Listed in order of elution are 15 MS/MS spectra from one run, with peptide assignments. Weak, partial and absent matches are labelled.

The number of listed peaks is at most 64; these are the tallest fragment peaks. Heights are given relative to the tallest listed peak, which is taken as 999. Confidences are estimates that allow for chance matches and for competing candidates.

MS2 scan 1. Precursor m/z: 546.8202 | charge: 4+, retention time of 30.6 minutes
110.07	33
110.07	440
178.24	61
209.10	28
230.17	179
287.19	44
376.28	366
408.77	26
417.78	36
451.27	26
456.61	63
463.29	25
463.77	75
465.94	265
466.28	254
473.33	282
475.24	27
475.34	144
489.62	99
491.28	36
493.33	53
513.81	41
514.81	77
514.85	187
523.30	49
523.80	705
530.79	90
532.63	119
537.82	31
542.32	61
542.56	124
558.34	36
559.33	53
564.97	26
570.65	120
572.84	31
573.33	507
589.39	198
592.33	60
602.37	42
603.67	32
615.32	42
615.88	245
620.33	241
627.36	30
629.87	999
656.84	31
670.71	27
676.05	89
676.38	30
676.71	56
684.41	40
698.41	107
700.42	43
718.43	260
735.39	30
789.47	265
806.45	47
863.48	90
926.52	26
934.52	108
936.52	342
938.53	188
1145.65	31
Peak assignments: y1 = 376.28, y2 = 475.34, y3 = 589.39, y4 = 718.43, y5 = 789.47, y6 = 926.52, y6^2 = 463.77, y9^2 = 627.36, b3^2 = 408.77, b4^2 = 466.28, b5^2 = 523.80, b6 = 1145.65, b6^2 = 573.33, b7^2 = 629.87, b8^2 = 698.41, b8^3 = 465.94, b9^3 = 489.62, b10^3 = 532.63, b11^3 = 570.65, b12^3 = 603.67, y4-H2O = 700.42, precursor-H2O^4 = 542.32, precursor-NH3^4 = 542.56, int HA = 209.10, imm(H) = 110.07, cleaved tag = 230.17
Best match: [+229.1629]-K[+229.1629]TQN[+0.9840]DVLHAENVK[+229.1629] - 98%
Mods: a TMT 6/10/11-plex tag on the N-terminus, a TMT 6/10/11-plex tag on K1, deamidation on N4 and a TMT 6/10/11-plex tag on K13
Molecular formula: C87[13C]12H165N22[15N]3O29
Calculated monoisotopic mass: 2183.2519 Da
Precursor mass error: -0.1 ppm
Bond coverage: 10 of 12
Organism: Felis catus

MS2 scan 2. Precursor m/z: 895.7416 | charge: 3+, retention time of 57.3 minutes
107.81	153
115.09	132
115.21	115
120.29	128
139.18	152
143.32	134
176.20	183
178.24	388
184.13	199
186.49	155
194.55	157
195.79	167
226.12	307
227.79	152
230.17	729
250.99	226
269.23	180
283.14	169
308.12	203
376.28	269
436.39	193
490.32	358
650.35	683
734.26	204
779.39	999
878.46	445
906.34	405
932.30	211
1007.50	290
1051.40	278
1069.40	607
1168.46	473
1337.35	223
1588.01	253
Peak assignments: y1 = 376.28, y2 = 490.32, y3 = 650.35, y4 = 779.39, y5 = 878.46, y6 = 1007.50, b8 = 906.34, b9 = 1069.40, b10 = 1168.46, b9-H2O = 1051.40, int PQ = 226.12, int GPQ = 283.14, cleaved tag = 230.17
Best match: ATYGC[+57.0215]HDTYVLDGPQEVEC[+57.0215]NK[+229.1629] - 90%
Mods: carbamidomethylation on C5, carbamidomethylation on C19 and a TMT 6/10/11-plex tag on K21
Molecular formula: C111[13C]4H174N29[15N]O40S2
Calculated monoisotopic mass: 2684.2050 Da
Precursor mass error: -0.7 ppm
Bond coverage: 9 of 20
Organism: Felis catus

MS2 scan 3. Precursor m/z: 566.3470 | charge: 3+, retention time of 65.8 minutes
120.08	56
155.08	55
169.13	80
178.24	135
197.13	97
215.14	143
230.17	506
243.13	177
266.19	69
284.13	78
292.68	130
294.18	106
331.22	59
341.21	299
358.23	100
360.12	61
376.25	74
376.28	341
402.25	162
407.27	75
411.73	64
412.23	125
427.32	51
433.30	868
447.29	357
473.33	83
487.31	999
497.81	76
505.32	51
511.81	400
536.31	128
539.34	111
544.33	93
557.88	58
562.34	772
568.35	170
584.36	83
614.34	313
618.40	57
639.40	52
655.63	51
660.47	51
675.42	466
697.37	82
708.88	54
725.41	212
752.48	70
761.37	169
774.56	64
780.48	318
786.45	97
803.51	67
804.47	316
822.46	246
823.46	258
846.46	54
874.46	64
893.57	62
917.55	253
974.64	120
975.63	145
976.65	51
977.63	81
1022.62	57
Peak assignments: y1 = 376.28, y2 = 433.30, y3 = 562.34, y4 = 675.42, y5 = 804.47, y6 = 917.55, b2 = 487.31, b3 = 584.36, b3^2 = 292.68, b4^2 = 341.21, b5 = 780.48, b6 = 893.57, b6^2 = 447.29, b7 = 1022.62, b7^2 = 511.81, b8^2 = 568.35, y3-H2O = 544.33, y5-H2O = 786.45, a5 = 752.48, int PV-CO = 169.13, int PV = 197.13, int LE-CO = 215.14, int LE = 243.13, int PPV = 294.18, int PPVL = 407.27, int PPVLE = 536.31, cleaved tag = 230.17
Best match: [+229.1629]-KEPPVLELEGK[+229.1629] - 55%; alternatively K[+229.1629]EPPVLELEGK[+229.1629] - 40%
Too few site-determining ions to place the modification firmly.
Organism: Felis catus

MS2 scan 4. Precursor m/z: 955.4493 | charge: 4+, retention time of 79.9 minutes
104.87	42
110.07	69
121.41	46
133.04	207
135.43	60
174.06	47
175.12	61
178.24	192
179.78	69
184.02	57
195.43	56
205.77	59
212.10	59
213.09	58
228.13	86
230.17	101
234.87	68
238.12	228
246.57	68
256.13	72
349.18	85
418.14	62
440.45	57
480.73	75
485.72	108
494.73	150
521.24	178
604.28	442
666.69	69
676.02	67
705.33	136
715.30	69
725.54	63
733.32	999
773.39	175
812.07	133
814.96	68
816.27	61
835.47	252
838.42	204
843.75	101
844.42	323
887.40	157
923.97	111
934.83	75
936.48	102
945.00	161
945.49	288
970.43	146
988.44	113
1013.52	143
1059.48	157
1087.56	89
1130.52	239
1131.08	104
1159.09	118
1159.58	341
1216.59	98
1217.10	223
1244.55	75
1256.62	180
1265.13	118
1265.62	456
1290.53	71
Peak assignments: y1 = 175.12, y3 = 349.18, y7 = 835.47, y14^2 = 945.00, y15^2 = 1013.52, y15^3 = 676.02, y18^2 = 1159.09, y19^2 = 1216.59, y20^2 = 1265.13, y20^3 = 843.75, b4 = 604.28, b5 = 733.32, b7 = 887.40, b8 = 988.44, b9 = 1059.48, b10 = 1130.52, y14-NH3^2 = 936.48, y20-NH3^2 = 1256.62, b5-H2O = 715.30, b8-H2O = 970.43, a5 = 705.33, int PN[+0.9840] = 213.09, int PGT-H2O = 238.12, int PGT = 256.13, imm(H) = 110.07, imm(C(cam)) = 133.04, cleaved tag = 230.17, y14^2 isotope = 945.49, y19^2 isotope = 1217.10
Best match: [+229.1629]-DGSDEPGTAAC[+57.0215]PN[+0.9840]GSFHC[+57.0215]TNTGYK[+229.1629]PLYISSR - 85%
Mods: a TMT 6/10/11-plex tag on the N-terminus, carbamidomethylation on C11, deamidation on N13, carbamidomethylation on C18 and a TMT 6/10/11-plex tag on K24
Molecular formula: C157[13C]8H250N42[15N]2O56S2
Calculated monoisotopic mass: 3817.7718 Da
Precursor mass error: -1.0 ppm
Bond coverage: 14 of 30
Organism: Felis catus

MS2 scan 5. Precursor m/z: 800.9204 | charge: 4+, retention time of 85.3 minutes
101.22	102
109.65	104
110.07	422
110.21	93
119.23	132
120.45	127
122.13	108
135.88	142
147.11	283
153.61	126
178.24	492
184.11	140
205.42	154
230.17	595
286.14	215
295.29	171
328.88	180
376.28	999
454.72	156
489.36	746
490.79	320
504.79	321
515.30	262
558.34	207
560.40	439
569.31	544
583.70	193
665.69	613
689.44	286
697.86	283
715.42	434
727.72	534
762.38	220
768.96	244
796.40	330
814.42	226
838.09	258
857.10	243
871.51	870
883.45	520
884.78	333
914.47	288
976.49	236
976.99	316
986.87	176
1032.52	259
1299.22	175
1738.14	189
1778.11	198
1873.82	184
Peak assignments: y1 = 376.28, y2 = 489.36, y3 = 560.40, y4 = 689.44, b3 = 286.14, b9^2 = 454.72, b15^2 = 883.45, b16^2 = 976.49, imm(H) = 110.07, cleaved tag = 230.17, b16^2 isotope = 976.99
Best match: GVEVTVGHEQEEGGK[+229.1629]WPYAGTAEAIK[+229.1629] - 90%
Mods: a TMT 6/10/11-plex tag on K15 and a TMT 6/10/11-plex tag on K26
Molecular formula: C137[13C]8H224N34[15N]2O45
Calculated monoisotopic mass: 3199.6555 Da
Precursor mass error: -0.9 ppm
Bond coverage: 8 of 25
Organism: Felis catus

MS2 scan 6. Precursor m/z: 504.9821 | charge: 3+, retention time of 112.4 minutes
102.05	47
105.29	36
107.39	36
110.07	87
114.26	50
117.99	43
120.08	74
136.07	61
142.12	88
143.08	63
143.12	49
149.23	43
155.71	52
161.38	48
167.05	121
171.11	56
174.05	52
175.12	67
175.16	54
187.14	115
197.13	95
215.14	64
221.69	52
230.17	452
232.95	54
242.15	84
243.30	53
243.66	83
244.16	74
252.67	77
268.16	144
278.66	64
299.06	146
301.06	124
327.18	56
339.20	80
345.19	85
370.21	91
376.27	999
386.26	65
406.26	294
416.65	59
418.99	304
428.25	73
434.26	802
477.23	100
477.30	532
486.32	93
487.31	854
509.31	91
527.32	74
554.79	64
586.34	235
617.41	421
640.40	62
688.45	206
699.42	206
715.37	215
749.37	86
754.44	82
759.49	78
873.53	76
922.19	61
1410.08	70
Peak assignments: y1 = 376.27, y2^2 = 252.67, y3 = 617.41, y4 = 688.45, y5 = 759.49, y6 = 873.53, b2 = 215.14, b6 = 527.32, b7 = 640.40, b8 = 754.44, y2-H2O = 486.32, y2-NH3 = 487.31, y2-NH3^2 = 244.16, b2-H2O = 197.13, b3-H2O = 268.16, b6-H2O = 509.31, a2 = 187.14, int AVA = 242.15, int AAIN = 370.21, cleaved tag = 230.17
Best match: LTAVAAINAAIQK[+229.1629] - 99%
Mods: a TMT 6/10/11-plex tag on K13
Molecular formula: C65[13C]4H122N17[15N]O19
Calculated monoisotopic mass: 1511.9238 Da
Precursor mass error: +0.4 ppm
Bond coverage: 8 of 12
Organism: Felis catus

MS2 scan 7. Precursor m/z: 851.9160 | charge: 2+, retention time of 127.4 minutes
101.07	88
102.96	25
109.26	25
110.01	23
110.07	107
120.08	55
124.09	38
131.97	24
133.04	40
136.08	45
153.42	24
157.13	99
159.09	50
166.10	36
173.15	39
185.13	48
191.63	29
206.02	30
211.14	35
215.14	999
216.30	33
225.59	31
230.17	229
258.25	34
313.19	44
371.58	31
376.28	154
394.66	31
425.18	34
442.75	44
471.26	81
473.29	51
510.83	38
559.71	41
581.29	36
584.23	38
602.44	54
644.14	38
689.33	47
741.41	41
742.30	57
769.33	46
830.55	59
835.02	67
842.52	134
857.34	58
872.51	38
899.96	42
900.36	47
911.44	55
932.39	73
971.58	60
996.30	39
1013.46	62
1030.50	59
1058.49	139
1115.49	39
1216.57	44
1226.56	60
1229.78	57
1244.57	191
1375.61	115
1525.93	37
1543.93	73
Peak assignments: y2 = 215.14, y7 = 911.44, b2 = 185.13, b3 = 313.19, b10 = 1058.49, b11 = 1244.57, b12 = 1375.61, b11-H2O = 1226.56, a2 = 157.13, a10 = 1030.50, a11 = 1216.57, int LP = 211.14, int GTHE = 425.18, int HEWM = 584.23, imm(Q) = 101.07, imm(H) = 110.07, imm(Y) = 136.08, imm(W) = 159.09
Best match: AIQYGTGTHEWMLPV - 99%
Mods: none
Molecular formula: C78H115N19O22S
Calculated monoisotopic mass: 1701.8185 Da
Precursor mass error: -0.6 ppm
Bond coverage: 7 of 14
Organism: Felis catus

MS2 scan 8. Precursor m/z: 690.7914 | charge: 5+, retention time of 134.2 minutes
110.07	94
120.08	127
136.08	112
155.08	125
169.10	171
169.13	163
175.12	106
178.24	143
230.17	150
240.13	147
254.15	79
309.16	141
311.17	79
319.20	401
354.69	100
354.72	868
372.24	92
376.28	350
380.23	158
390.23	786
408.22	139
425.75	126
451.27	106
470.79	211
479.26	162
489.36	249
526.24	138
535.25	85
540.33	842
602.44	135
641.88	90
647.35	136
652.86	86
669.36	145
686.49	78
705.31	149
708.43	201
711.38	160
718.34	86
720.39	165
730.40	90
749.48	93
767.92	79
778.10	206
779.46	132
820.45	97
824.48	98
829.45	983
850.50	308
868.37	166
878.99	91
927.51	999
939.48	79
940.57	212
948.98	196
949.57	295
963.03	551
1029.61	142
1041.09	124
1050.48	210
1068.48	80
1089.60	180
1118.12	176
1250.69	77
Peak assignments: y1 = 175.12, y8 = 940.57, y8^2 = 470.79, y13^2 = 730.40, y15^2 = 829.45, y16^2 = 878.99, y17^2 = 927.51, y18^2 = 963.03, y20^2 = 1041.09, y21^2 = 1089.60, y22^2 = 1118.12, y23^3 = 778.10, y25^2 = 1250.69, b2 = 372.24, b4 = 540.33, b6 = 708.43, b7 = 779.46, b8 = 850.50, b9 = 949.57, y7-NH3 = 824.48, y15-H2O^2 = 820.45, int PG = 155.08, int AP = 169.10, int APA = 240.13, int PGV = 254.15, int PGPG = 309.16, int APAA = 311.17, int PAPAA = 408.22, int PAPAAA = 479.26, imm(F) = 120.08, cleaved tag = 230.17
Best match: [+229.1629]-AAPAPAAAVPAPGPGVAPVPTGVFTDVPVSNIRR selected as M+1 - 99%
Mods: a TMT 6/10/11-plex tag on the N-terminus
Molecular formula: C154[13C]4H255N42[15N]O43
Calculated monoisotopic mass: 3447.9193 Da
Bond coverage: 17 of 33
Organism: Felis catus

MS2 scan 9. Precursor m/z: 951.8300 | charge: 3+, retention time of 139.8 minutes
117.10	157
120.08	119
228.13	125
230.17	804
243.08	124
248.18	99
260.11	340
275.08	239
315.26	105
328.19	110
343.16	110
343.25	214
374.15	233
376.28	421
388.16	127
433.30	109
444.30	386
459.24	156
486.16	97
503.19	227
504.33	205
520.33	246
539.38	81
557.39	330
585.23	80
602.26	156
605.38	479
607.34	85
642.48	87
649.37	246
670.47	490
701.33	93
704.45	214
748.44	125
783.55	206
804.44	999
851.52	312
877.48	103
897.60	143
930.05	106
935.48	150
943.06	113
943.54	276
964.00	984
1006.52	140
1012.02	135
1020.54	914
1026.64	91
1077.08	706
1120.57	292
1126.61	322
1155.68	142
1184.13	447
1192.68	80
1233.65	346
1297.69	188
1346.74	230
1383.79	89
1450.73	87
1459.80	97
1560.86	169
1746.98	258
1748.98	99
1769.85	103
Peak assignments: y1 = 376.28, y2 = 504.33, y3 = 605.38, y4 = 704.45, y5 = 851.52, y8 = 1192.68, y12^2 = 804.44, y14^2 = 935.48, y15^2 = 964.00, y16^2 = 1020.54, y17^2 = 1077.08, y18^2 = 1126.61, y19^2 = 1184.13, y21^2 = 1297.69, b2 = 260.11, b3 = 374.15, b5 = 602.26, b6 = 701.33, y16-NH3^2 = 1012.02, b5-NH3 = 585.23, int NL = 228.13, int C[+57.0215]N = 275.08, int LDV = 328.19, int NLD = 343.16, int C[+57.0215]NL = 388.16, int C[+57.0215]NLD = 503.19, imm(F) = 120.08, cleaved tag = 230.17
Best match: VC[+57.0215]NLDVILGFDGSRDQNVFVTQK[+229.1629] - 99%
Mods: carbamidomethylation on C2 and a TMT 6/10/11-plex tag on K23
Molecular formula: C122[13C]4H202N33[15N]O39S
Calculated monoisotopic mass: 2852.4694 Da
Precursor mass error: -0.4 ppm
Bond coverage: 15 of 22
Organism: Felis catus

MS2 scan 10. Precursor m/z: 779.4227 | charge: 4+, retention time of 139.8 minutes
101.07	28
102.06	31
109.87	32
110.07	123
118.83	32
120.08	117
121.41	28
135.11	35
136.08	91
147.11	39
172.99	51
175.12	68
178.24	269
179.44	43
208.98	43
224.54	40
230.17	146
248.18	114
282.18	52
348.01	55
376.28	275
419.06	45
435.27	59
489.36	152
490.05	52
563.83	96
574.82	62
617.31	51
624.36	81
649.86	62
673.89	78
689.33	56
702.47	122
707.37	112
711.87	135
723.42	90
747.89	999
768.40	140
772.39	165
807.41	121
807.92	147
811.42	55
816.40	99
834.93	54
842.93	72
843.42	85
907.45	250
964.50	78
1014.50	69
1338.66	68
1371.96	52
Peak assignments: y1 = 376.28, y2 = 489.36, y4 = 702.47, b7^2 = 563.83, b9^2 = 649.86, b10^2 = 707.37, b12^2 = 807.41, b13^2 = 842.93, b14^2 = 907.45, imm(Q) = 101.07, imm(E) = 102.06, cleaved tag = 230.17, b12^2 isotope = 807.92, b13^2 isotope = 843.42
Best match: [+229.1629]-K[+229.1629]NPGVGN[+0.9840]GDDEAAELMQQVNVLK[+229.1629] - 80%; alternatively [+229.1629]-K[+229.1629]N[+0.9840]PGVGNGDDEAAELMQQVNVLK[+229.1629] - 10%
Too few site-determining ions to place the modification firmly.
Organism: Felis catus

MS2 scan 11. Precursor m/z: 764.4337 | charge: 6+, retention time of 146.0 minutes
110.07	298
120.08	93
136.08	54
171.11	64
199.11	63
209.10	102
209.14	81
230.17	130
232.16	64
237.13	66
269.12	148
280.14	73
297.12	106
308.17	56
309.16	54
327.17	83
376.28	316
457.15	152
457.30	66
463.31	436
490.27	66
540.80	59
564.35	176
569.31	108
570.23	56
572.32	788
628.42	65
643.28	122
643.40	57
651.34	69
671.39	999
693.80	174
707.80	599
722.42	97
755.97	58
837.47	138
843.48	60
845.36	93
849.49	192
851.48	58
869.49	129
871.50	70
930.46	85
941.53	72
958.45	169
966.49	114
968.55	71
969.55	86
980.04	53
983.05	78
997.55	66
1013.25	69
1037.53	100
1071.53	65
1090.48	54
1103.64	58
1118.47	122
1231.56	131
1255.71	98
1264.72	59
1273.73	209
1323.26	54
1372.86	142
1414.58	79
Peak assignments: y1 = 376.28, y2 = 463.31, y2^2 = 232.16, y3 = 564.35, y5 = 722.42, y7 = 966.49, y8 = 1037.53, y22^2 = 1273.73, y22^3 = 849.49, y23^2 = 1323.26, y27^3 = 1013.25, b2 = 457.30, b3 = 572.32, b4 = 671.39, b6 = 869.49, b7 = 997.55, y22-H2O^2 = 1264.72, b6-H2O = 851.48, a4 = 643.40, a7 = 969.55, int GI = 171.11, int PT = 199.11, int AH = 209.10, int HV-CO = 209.14, int HV = 237.13, int AAH = 280.14, int AHV = 308.17, int PTQ-H2O = 309.16, int PTQ = 327.17, imm(H) = 110.07, imm(F) = 120.08, cleaved tag = 230.17
Best match: [+229.1629]-QVDVPTQTGAFGILAAHVPTLQVLRPGLVVVHAEDGTTSK[+229.1629] selected as M+1 - 90%
Mods: a TMT 6/10/11-plex tag on the N-terminus and a TMT 6/10/11-plex tag on K40
Molecular formula: C200[13C]8H341N53[15N]2O60
Calculated monoisotopic mass: 4579.5532 Da
Bond coverage: 14 of 39
Organism: Felis catus

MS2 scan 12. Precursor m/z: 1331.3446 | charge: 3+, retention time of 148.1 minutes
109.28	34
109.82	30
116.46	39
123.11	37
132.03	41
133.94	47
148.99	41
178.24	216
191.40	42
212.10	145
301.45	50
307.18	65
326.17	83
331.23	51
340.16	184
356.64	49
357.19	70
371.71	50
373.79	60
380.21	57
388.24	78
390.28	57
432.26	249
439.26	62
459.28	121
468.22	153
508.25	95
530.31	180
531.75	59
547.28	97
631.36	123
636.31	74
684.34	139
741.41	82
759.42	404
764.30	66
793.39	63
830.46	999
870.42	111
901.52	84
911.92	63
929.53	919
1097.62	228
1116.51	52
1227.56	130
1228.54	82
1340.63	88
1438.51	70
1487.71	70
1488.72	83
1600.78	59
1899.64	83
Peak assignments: y4 = 432.26, y5 = 547.28, y6 = 684.34, y7 = 870.42, y10 = 1227.56, y11 = 1340.63, y12 = 1487.71, y13 = 1600.78, b2 = 388.24, b3 = 459.28, b4 = 530.31, b5 = 631.36, b6 = 759.42, b7 = 830.46, b8 = 929.53, b10 = 1097.62, b6-H2O = 741.41, a8 = 901.52, int PN = 212.10, int PEV = 326.17, int PNQ = 340.16, int PEVL = 439.26, int PNQQ = 468.22, int PAPNQ = 508.25, int PAPNQQ = 636.31
Best match: [+229.1629]-SAAATQAVPAPNQQPEVLFNQIFINNEWHDAVSR - 90%
Mods: a TMT 6/10/11-plex tag on the N-terminus
Molecular formula: C175[13C]4H272N49[15N]O54
Calculated monoisotopic mass: 3991.0180 Da
Precursor mass error: -1.5 ppm
Bond coverage: 16 of 33
Organism: Felis catus

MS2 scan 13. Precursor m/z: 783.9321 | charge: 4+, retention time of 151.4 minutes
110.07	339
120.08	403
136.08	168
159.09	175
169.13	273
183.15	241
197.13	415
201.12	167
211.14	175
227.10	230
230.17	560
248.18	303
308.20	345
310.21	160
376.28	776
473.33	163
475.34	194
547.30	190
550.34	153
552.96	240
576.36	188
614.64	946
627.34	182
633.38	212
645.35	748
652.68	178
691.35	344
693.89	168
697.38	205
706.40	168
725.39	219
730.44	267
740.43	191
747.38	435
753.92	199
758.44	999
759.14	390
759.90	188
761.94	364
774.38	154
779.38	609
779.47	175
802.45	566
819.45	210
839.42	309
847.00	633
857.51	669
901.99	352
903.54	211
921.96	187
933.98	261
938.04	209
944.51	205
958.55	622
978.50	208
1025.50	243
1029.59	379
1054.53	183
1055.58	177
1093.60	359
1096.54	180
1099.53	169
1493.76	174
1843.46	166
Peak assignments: y1 = 376.28, y3 = 550.34, y4 = 697.38, y7 = 1093.60, y7^2 = 547.30, y11^2 = 779.38, y14^2 = 933.98, y17^3 = 725.39, y23^3 = 944.51, b4 = 645.35, b5 = 758.44, b6 = 857.51, b7 = 958.55, y4-CH4SO = 633.38, y5-CH4SO = 819.45, y11-CH4SO = 1493.76, y11-CH4SO^2 = 747.38, y14-CH4SO^2 = 901.99, b4-H2O = 627.34, b5-H2O = 740.43, a5 = 730.44, int PPI = 308.20, int IPV = 310.21, imm(H) = 110.07, imm(W) = 159.09, cleaved tag = 230.17
Best match: [+229.1629]-AGWTIVTPPIPVIPDDHPLWM[+15.9949]SSK[+229.1629] selected as M+1 - 90%
Mods: a TMT 6/10/11-plex tag on the N-terminus, oxidation on M21 and a TMT 6/10/11-plex tag on K24
Molecular formula: C141[13C]8H229N31[15N]2O38S
Calculated monoisotopic mass: 3130.6931 Da
Bond coverage: 11 of 23

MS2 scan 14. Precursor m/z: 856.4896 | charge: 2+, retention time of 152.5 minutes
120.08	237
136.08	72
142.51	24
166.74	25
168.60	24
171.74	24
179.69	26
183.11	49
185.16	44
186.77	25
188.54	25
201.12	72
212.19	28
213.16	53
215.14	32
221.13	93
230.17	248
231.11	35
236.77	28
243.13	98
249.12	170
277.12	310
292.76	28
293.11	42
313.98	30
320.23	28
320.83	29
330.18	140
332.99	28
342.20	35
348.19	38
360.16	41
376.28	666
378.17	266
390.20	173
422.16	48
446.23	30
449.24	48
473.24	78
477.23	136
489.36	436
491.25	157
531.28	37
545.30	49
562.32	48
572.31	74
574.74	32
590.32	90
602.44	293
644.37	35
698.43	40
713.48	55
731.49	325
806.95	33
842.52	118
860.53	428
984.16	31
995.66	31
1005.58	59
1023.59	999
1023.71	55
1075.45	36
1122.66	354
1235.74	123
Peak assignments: y1 = 376.28, y2 = 489.36, y3 = 602.44, y4 = 731.49, y5 = 860.53, y6 = 1023.59, y7 = 1122.66, y8 = 1235.74, b2 = 201.12, b3 = 348.19, b4 = 477.23, b5 = 590.32, y4-H2O = 713.48, y5-H2O = 842.52, y6-H2O = 1005.58, b2-H2O = 183.11, b3-H2O = 330.18, b5-H2O = 572.31, a4 = 449.24, a5 = 562.32, int LV-CO = 185.16, int LV = 213.16, int EL-CO = 215.14, int TF-CO = 221.13, int TF-H2O = 231.11, int EL = 243.13, int TF = 249.12, int FE = 277.12, int YE = 293.11, int ELV = 342.20, int TFE-H2O = 360.16, int TFE = 378.17, int FEL = 390.20, int YEE = 422.16, int TFEL = 491.25, imm(F) = 120.08, imm(Y) = 136.08, cleaved tag = 230.17
Best match: VTFELVYEELLK[+229.1629] - 99%
Mods: a TMT 6/10/11-plex tag on K12
Molecular formula: C79[13C]4H131N14[15N]O23
Calculated monoisotopic mass: 1710.9647 Da
Precursor mass error: -0.0 ppm
Bond coverage: 10 of 11
Organism: Felis catus

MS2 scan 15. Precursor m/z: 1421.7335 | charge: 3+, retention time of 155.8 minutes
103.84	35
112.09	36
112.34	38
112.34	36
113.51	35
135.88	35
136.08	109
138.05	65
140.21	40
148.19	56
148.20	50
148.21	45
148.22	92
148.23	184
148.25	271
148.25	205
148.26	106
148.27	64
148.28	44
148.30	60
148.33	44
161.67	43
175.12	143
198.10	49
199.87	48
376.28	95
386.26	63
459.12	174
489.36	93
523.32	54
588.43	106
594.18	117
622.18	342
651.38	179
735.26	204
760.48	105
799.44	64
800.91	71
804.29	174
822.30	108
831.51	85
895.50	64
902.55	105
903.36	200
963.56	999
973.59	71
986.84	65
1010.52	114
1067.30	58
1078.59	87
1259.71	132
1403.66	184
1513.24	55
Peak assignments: y1 = 376.28, y2 = 489.36, y3 = 588.43, y5 = 760.48, y6 = 831.51, y7 = 902.55, y8 = 973.59, y11 = 1259.71, b2 = 386.26, b3 = 523.32, b4 = 651.38, b6 = 895.50, b7 = 1010.52, imm(Y) = 136.08
Best match: [+229.1629]-GVHQPFDVSAFNASYSDSGLFGIYTISQAAAAGDVIK[+229.1629] selected as M+1 - 90%
Mods: a TMT 6/10/11-plex tag on the N-terminus and a TMT 6/10/11-plex tag on K37
Molecular formula: C188[13C]8H295N45[15N]2O59
Calculated monoisotopic mass: 4261.1737 Da
Bond coverage: 13 of 36
Organism: Felis catus

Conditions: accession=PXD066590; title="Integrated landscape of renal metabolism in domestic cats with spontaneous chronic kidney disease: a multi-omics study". Sample source (organism): Felis catus. The digesting enzyme was trypsin. Instrument used: Orbitrap Fusion Lumos.